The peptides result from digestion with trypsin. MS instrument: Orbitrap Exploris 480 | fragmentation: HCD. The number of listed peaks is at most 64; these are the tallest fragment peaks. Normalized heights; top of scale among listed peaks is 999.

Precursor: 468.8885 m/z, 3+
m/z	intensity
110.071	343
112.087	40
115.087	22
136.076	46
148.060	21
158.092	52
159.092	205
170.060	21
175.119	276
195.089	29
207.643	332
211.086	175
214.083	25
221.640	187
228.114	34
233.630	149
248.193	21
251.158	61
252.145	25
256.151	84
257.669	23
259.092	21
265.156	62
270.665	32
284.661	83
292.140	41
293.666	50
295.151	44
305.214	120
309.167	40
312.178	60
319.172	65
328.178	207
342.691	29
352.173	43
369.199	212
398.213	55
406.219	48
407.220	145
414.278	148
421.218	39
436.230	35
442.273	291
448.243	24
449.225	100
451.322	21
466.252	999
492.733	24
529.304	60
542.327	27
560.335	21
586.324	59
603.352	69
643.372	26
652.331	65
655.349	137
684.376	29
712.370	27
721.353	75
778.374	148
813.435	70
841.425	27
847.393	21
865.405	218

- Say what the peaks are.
  110.071	H immonium
112.087	R-NH3 immonium
158.092	y1-NH3
159.092	W immonium
175.119	y1
195.089	int GH
221.640	b1++
233.630	y4++
256.151	b2-H2O++
265.156	b2++
284.661	b3-H2O++
292.140	int PGH
293.666	b3++
295.151	y2-NH3
305.214	tag ion
312.178	y2
328.178	b4-H3PO4++
352.173	y3-NH3
369.199	y3
414.278	a1
421.218	b5-H3PO4++
436.230	precursor-H3PO4+++
442.273	b1
448.243	y4-H2O
449.225	y4-NH3
466.252	y4
529.304	b2
586.324	b3
652.331	y5
655.349	b4-H3PO4
721.353	y6-H3PO4
778.374	y7-H3PO4
841.425	b5-H3PO4
865.405	y8-H3PO4

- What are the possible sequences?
  [+304.2071]-HSGS[+79.9663]WPGHR [99%]

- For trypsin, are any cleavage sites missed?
  None.